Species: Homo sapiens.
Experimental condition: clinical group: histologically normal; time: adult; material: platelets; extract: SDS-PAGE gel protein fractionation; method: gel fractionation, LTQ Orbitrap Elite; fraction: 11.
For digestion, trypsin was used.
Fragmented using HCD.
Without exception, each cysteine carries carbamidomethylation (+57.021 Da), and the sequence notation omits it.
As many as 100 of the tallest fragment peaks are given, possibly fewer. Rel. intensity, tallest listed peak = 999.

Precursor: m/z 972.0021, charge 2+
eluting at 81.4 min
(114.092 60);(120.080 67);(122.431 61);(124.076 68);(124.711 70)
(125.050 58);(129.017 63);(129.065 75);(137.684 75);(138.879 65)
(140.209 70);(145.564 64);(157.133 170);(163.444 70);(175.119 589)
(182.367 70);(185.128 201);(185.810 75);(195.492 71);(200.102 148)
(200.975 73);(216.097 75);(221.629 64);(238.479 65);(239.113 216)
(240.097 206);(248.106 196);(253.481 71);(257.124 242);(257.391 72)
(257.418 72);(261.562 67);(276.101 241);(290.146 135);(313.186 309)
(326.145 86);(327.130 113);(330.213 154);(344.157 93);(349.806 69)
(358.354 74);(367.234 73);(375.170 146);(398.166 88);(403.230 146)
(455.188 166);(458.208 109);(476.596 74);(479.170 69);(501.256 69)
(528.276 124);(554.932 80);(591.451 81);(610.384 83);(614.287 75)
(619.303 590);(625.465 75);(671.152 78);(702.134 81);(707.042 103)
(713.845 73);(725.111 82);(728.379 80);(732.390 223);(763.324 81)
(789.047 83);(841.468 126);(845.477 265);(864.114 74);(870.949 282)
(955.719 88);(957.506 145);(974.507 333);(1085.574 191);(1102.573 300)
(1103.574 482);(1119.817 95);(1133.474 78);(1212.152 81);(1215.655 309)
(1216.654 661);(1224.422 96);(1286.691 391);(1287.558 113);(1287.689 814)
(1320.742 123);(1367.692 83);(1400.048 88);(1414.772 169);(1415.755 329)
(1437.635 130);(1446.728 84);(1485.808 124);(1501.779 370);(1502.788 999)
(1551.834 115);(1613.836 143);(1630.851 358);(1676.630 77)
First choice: LAQQSQ(deam)ALQELISELDR 60%; LAQQSQALQ(deam)ELISELDR 15%; LAQQ(deam)SQALQELISELDR 10%
From protein: E3 ubiquitin-protein ligase TRIM21 (TRIM21, P19474)
Location: 218-234
Neutral mass: 1941.990 Da
Labelled peaks (best match): 175.119 (y(1)) | 290.146 (y(2)) | 403.230 (y(3)) | 619.303 (y(5)) | 732.390 (y(6)) | 845.477 (y(7)) | 974.507 (y(8)) | 1102.573 (y(9)) | 1215.655 (y(10)) | 1286.691 (y(11)) | 185.128 (b(2)) | 313.186 (b(3)) | 528.276 (b(5)) | 870.949 (y(15)-H2O 2+) | 157.133 (a(2)) | 326.145 (int(QQS-H2O)) | 344.157 (int(QQS))